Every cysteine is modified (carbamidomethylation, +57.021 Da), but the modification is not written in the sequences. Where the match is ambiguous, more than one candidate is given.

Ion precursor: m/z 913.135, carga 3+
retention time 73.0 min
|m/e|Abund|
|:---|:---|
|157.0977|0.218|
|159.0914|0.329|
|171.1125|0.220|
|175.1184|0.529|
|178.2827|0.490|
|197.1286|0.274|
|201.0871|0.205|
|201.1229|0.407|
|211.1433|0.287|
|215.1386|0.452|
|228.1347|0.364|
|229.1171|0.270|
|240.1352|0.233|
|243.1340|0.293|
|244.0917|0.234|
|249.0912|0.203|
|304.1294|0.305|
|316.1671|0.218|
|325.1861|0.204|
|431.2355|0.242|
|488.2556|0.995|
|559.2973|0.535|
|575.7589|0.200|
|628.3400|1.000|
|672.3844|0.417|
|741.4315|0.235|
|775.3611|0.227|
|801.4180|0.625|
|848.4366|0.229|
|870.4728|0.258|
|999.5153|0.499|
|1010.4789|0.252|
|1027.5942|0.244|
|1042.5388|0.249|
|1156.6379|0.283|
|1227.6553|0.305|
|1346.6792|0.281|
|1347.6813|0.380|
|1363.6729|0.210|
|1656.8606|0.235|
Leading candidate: GAPVYQAAVM[Oxidation]EYLTAEILELAGNAAR
Confidence: 90%
Calculated monoisotopic mass: 2736.3793 Da
Fragment ions:
175.1184,y1+
325.1861,b4+
431.2355,y4+
488.2556,b5+
559.2973,y6+
672.3844,y7+
801.4180,y8+
1027.5942,y10+
1156.6379,y11+
1227.6553,y12+

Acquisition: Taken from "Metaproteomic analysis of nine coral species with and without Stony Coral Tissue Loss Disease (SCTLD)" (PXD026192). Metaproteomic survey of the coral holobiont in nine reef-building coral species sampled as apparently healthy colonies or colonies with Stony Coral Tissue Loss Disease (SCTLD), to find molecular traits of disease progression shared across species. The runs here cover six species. Conditions of this sample: organism: Meandrina meandrites; material: coral nubbin (tissue with skeleton). The proteins underwent trypsin digestion. Source instrument: Orbitrap Fusion Lumos.